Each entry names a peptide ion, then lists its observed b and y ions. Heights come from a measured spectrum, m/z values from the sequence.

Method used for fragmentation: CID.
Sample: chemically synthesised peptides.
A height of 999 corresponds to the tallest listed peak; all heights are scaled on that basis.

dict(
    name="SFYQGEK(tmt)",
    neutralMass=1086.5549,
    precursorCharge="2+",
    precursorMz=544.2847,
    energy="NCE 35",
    ms2={235.108: (70, "b2"), 345.703: (80, "y4²⁺"), 376.276: (819, "y1"), 398.171: (270, "b3"), 427.234: (999, "y5²⁺"), 505.318: (270, "y2"), 526.230: (909, "b4"), 562.340: (899, "y3"), 583.251: (90, "b5"), 690.398: (420, "y4"), 712.294: (240, "b6"), 853.462: (160, "y5")}
)

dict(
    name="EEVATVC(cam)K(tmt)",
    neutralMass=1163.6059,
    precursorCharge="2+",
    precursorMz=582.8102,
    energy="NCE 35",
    ms2={259.092: (30, "b2"), 358.161: (60, "b3"), 368.715: (50, "y4²⁺"), 376.276: (140, "y1"), 404.233: (50, "y5²⁺"), 429.198: (50, "b4"), 453.768: (130, "y6²⁺"), 518.289: (50, "y7²⁺"), 530.246: (100, "b5"), 536.306: (999, "y2"), 629.314: (210, "b6"), 635.375: (270, "y3"), 736.422: (250, "y4"), 789.345: (30, "b7"), 807.460: (150, "y5"), 906.528: (20, "y6")}
)

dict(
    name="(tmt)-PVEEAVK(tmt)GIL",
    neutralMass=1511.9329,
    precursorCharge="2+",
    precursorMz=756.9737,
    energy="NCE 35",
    ms2={426.291: (50, "b2"), 555.334: (130, "b3"), 606.374: (350, "b7²⁺"), 634.884: (440, "b8²⁺"), 659.465: (130, "y4"), 684.377: (170, "b4"), 691.426: (999, "b9²⁺"), 829.571: (100, "y6"), 854.482: (90, "b6"), 958.613: (110, "y7"), 1087.656: (80, "y8"), 1186.724: (30, "y9")}
)

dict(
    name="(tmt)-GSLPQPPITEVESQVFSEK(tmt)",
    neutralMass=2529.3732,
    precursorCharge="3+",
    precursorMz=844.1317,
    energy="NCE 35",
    ms2={374.224: (51, "b2"), 376.276: (564, "y1"), 487.308: (333, "b3"), 505.318: (307, "y2"), 527.293: (51, "y7²⁺"), 584.361: (51, "b4"), 591.814: (51, "y8²⁺"), 592.350: (512, "y3"), 712.419: (794, "b5"), 739.419: (999, "y4"), 756.393: (51, "y11²⁺"), 809.472: (51, "b6"), 812.935: (103, "y12²⁺"), 909.988: (179, "y14²⁺"), 966.546: (51, "y6"), 1019.609: (154, "b8"), 1022.544: (51, "y16²⁺"), 1053.578: (103, "y7"), 1079.086: (333, "y17²⁺"), 1120.656: (51, "b9"), 1182.620: (51, "y8"), 1249.699: (51, "b10"), 1348.767: (51, "b11"), 1477.810: (26, "b12")}
)

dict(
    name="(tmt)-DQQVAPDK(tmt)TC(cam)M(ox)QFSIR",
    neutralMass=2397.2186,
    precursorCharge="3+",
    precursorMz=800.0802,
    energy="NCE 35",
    ms2={601.314: (200, "b3"), 700.383: (400, "b4"), 708.370: (999, "y9²⁺"), 771.420: (400, "b5"), 983.500: (799, "b7")}
)